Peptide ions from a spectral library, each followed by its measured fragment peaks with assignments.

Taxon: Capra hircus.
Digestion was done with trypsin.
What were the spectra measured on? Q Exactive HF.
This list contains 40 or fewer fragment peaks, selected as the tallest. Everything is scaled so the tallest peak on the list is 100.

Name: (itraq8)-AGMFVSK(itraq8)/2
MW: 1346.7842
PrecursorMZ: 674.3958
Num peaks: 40
104.0530 12 immonium M
139.0866 23
141.0914 38
141.1045 15
143.1082 22
145.1002 27
147.1094 57
149.1168 19
157.0972 13
159.1043 28
163.1114 30
165.1179 16
175.1196 15
201.1825 100
203.1838 100
205.1907 46
219.1931 51
221.1940 45
223.2014 19
227.4121 16
227.4388 14
300.1478 12
304.2253 25
305.2096 33 cleaved tag
320.1672 15
335.1840 12
346.1252 11
376.2453 82 b1
433.2676 76 b2
451.3169 33 y1
536.3082 36 a3
538.3460 42 y2
564.3076 76 b3
637.4197 11 y3
683.3854 29
711.3773 65 b4
810.4404 33 b5
897.4669 14 b6
972.5433 20 y6
1043.5853 60
Certainty: 0.99

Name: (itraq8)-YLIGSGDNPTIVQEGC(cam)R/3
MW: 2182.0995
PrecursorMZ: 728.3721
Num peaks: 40
110.0716 30
136.0758 45 immonium Y
141.0934 14
143.1085 12
145.1006 16
147.1094 28
159.1041 11
171.1133 27 internal-IG
175.1192 30 y1
181.0974 29 internal-PT-H2O
199.1076 19 internal-PT
201.1827 29
203.1837 26
205.1913 15
219.1928 24
221.1949 15
279.0990 12
305.2088 24
323.2179 11
392.1717 32 y3
440.2800 21 a1
451.3131 22
468.2720 100 b1
493.2895 12
521.2132 23 y4
553.3600 19 a2
580.3558 11
581.3554 96 b2
592.3624 17
632.2479 16 y5-NH3
649.2719 41 y5
694.4418 47 b3
748.3406 74 y6
751.4603 15 b4
774.4588 12
861.4222 40 y7
962.4767 24 y8
1010.5431 23 b7
1059.5225 18 y9
1124.5825 20 b8
Certainty: 0.99